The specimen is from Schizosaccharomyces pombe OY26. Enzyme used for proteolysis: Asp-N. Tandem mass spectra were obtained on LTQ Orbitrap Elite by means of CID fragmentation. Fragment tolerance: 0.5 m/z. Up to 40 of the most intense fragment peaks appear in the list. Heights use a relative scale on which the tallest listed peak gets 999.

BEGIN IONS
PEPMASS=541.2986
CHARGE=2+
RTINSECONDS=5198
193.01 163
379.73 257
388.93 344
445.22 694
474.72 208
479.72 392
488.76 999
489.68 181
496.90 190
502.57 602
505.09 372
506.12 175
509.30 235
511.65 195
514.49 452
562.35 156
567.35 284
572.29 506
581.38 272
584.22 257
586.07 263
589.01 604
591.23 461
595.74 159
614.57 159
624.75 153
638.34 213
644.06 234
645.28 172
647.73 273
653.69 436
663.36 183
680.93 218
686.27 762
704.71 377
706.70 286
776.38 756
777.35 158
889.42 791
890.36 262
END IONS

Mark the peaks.
193.01 = y2+, 388.93 = b7++, 445.22 = b4-H2O+ or b8++, 488.76 = b9++, 562.35 = b5+, 663.36 = b6+, 776.38 = b7+, 777.35 = b7+ iso1, 889.42 = b8+, 890.36 = b8+ iso1

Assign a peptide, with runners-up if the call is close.
DHLPVTILSS [0.99]

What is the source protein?
Putative alpha,alpha-trehalose-phosphate synthase [UDP-forming] 100 kDa subunit (SPAC22F8.05, Q9UUI7), residues 489 to 498.

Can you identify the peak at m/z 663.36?
m/z 663.36: b6+, the first 6 residues (DHLPVT), charge 1+.

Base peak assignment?
Peak at m/z 488.76, assigned b9++: the first 9 residues (DHLPVTILS), charge 2+.